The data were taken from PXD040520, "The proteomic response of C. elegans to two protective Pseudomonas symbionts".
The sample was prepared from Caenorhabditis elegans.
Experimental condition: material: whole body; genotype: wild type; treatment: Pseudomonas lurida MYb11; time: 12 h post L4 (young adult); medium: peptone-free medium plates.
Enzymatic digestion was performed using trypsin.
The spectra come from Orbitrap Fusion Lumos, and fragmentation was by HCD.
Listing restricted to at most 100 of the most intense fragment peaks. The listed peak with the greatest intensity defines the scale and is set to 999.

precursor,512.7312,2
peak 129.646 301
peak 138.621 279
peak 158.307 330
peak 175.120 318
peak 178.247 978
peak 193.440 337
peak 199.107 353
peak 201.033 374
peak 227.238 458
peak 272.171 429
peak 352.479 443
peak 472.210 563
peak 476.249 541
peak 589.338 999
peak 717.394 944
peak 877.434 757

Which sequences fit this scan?
M[+15.9949]C[+57.0215]QITAER, 99%

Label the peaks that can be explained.
y1 at 175.120 | y4 at 476.249 | y5 at 589.338 | y6 at 717.394 | y7 at 877.434

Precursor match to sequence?
A theoretical m/z of 512.7312 puts the error at +0.1 ppm.

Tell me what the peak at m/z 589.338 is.
m/z 589.338 is y5: the last 5 residues (ITAER), charge 1+.

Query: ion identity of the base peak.
Ion: y5. m/z: 589.338. Corresponds to the last 5 residues (ITAER), charge 1+.